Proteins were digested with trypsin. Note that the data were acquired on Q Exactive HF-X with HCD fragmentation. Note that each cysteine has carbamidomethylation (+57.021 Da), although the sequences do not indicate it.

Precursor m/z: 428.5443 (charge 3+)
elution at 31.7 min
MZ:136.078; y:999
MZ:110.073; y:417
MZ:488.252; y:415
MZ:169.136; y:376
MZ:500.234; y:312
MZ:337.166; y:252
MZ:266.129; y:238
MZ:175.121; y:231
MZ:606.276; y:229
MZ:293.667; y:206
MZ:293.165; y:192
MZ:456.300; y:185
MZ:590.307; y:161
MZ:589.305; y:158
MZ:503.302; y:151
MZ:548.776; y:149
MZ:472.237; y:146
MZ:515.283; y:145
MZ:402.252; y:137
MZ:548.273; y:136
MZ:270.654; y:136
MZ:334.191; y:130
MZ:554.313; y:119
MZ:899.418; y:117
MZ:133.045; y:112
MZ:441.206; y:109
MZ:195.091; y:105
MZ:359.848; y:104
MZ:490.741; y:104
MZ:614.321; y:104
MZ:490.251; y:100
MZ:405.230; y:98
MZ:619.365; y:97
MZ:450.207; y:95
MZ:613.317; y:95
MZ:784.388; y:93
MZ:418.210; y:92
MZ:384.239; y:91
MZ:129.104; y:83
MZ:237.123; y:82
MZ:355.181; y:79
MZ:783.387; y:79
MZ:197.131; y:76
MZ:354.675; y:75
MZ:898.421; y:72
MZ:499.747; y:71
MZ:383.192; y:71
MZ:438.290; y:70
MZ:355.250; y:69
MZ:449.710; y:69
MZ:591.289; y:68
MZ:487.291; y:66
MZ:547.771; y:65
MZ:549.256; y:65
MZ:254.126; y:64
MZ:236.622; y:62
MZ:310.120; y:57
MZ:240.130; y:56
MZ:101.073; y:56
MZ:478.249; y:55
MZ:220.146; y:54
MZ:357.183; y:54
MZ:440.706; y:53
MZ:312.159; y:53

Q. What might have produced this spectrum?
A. {"LRNMYGMNER": "confident"}

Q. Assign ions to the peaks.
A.
136.078: Y immonium
175.121: y1
384.239: b3
418.210: y3
487.291: a4
515.283: b4
549.256: y4
606.276: y5
Likely co-fragmented peptide: AGHAYIPVDGHTPSER, 4+, precursor 427.47. Ions: b3 266.129, b4 337.166, y4 488.252, b5 500.234, y5 589.305, b6 613.317, y7 783.387